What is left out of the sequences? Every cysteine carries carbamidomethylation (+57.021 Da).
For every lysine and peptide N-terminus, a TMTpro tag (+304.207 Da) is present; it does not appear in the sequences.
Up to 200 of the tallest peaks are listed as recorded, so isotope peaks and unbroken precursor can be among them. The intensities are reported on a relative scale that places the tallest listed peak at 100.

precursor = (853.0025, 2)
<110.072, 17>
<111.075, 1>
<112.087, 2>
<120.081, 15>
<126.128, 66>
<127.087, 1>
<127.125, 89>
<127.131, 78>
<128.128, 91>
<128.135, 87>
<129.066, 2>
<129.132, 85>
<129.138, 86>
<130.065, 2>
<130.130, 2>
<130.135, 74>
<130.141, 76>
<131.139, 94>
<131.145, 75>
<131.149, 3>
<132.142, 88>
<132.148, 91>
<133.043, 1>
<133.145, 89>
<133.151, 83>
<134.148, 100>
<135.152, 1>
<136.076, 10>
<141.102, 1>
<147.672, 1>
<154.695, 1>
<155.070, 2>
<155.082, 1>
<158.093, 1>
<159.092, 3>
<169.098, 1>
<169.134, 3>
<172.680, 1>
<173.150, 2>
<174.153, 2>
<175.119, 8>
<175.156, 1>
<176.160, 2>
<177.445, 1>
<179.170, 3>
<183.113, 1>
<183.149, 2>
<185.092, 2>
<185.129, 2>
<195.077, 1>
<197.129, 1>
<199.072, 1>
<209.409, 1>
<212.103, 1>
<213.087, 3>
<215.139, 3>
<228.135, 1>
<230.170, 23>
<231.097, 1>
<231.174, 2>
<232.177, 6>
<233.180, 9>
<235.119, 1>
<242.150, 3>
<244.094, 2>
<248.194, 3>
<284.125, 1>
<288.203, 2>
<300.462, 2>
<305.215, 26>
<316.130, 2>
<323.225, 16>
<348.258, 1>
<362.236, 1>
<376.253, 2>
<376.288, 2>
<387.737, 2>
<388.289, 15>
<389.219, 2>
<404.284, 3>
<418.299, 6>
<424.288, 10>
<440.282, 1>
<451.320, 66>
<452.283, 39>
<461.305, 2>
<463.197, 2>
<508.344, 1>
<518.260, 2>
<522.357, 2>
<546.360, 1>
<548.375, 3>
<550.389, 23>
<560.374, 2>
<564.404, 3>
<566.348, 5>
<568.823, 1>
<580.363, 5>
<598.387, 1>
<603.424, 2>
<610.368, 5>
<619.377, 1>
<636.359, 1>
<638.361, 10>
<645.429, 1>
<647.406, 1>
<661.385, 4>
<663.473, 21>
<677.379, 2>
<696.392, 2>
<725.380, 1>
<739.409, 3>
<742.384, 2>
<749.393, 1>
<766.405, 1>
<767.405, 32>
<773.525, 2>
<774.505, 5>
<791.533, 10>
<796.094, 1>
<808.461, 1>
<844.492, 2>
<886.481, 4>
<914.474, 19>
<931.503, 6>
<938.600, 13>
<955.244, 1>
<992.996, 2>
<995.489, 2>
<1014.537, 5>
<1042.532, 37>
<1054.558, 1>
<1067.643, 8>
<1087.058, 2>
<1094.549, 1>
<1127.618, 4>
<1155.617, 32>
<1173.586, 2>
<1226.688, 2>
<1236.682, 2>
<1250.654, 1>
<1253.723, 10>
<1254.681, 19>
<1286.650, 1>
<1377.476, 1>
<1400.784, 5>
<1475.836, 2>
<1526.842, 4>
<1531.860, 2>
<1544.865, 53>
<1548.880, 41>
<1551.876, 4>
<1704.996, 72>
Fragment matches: y1 (451.320) | y2 (550.389) | y3 (663.473) | y4 (791.533) | y5 (938.600) | y6 (1067.643) | y7 (1253.723) | b1 (452.283) | b2 (638.361) | b3 (767.405) | b4 (914.474) | b5 (1042.532) | b6 (1155.617) | b7 (1254.681) | y4-H2O (773.525) | y4-NH3 (774.505) | b3-H2O (749.393) | b7-H2O (1236.682) | a1 (424.288) | a2 (610.368) | a3 (739.409) | a4 (886.481) | a5 (1014.537) | a6 (1127.618) | a7 (1226.688) | parent-NH3++ (844.492) | parent (1704.996) | internal QL (242.150) | internal WE (316.130) | internal FQL (389.219) | internal WEF (463.197) | internal EFQL (518.260) | imm. F (120.081) | imm. W (159.092) | cleaved tag (305.215) | reporter (126.128) | reporter (127.125) | reporter (127.131) | reporter (128.128) | reporter (128.135) | reporter (129.132) | reporter (129.138) | reporter (130.130) | reporter (130.135) | reporter (130.141) | reporter (131.139) | reporter (131.145) | reporter (131.149) | reporter (132.142) | reporter (132.148) | reporter (133.145) | reporter (133.151) | reporter (134.148) | reporter (135.152)
Candidates:
* FWEFQLVK (99%)
Mods: only the fixed ones
Molecular formula: C72[13C]14H127N13[15N]4O18
Calculated mass: 1703.9896 Da
Share of listed intensity explained: 84%
Bonds covered: 7 of 7
Taxon: Python bivittatus
Residues the ladder does not order: none

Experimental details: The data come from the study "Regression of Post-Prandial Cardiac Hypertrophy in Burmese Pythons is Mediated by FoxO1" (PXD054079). The analysed material came from Python bivittatus. Conditions of this sample: material: heart ventricle tissue; mixed: pooled feeding timepoints (TMT multiplex). Enzyme used for proteolysis: trypsin. Mass spectrometer used: Q Exactive HF-X. Where isotope peaks gave a fragment's charge, it was converted to its singly charged m/z.